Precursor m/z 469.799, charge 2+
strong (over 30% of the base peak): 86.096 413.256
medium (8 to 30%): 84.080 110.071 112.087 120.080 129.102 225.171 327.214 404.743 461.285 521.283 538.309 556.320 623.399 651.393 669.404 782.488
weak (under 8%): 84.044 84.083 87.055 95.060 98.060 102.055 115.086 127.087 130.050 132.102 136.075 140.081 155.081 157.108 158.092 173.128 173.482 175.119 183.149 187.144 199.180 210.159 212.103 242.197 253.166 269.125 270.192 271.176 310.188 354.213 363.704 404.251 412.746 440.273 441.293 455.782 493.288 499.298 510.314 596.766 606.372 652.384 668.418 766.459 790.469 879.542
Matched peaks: no ion series assigned
Best hit: unidentified

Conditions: organism=Homo sapiens. Conditions of this sample: run type: fraction series; strain: SK-N-MC expressing HLA-A*02:01; material: cells; health: Ewing sarcoma; treatment: interferon gamma; dose: 100 IU/mL; time: 24 h; extract: HLA class I peptides (bb7.2 immunoprecipitation); fraction: 10. Note that the peptides were measured with no protease digestion. Recorded with HCD fragmentation (instrument: Orbitrap Fusion).